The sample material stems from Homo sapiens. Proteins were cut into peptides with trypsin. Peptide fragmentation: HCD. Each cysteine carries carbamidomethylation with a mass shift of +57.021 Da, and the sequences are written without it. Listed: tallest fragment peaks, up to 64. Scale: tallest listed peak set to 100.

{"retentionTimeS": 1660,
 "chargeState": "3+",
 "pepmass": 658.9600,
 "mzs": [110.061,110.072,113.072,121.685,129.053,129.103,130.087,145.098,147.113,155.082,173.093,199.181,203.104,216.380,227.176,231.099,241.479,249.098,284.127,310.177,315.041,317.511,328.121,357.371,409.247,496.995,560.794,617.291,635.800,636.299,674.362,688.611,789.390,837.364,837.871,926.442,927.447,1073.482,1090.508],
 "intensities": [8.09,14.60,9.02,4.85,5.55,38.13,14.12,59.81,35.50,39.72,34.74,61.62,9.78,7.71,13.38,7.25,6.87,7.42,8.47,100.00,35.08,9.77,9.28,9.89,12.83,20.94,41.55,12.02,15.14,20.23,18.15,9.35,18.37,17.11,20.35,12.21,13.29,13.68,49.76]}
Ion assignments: 147.113 -> y1+ | 310.177 -> y2+ | 409.247 -> y3+ | 674.362 -> y5+ | 789.390 -> y6+ | 926.442 -> y7+ | 635.800 -> y10++ | 129.103 -> y1-H2O+ | 130.087 -> y1-NH3+ | 110.072 -> immonium H | 636.299 -> y10++ isotope | 927.447 -> y7+ isotope
Hits: {"[Carbamyl]-ATESCLSEQHDQHVYK": 0.90}
PTMs: carbamylation on the N-terminus
Elemental formula: C81H123N25O31S
Calculated monoisotopic mass: 1973.8538 Da
Mass error: +2.2 ppm
Explained intensity: 37%
Bonds covered: 7 of 15
Source protein: Small RNA 2'-O-methyltransferase (HENMT1, Q5T8I9)
Position in protein: 236-251
Organism: Homo sapiens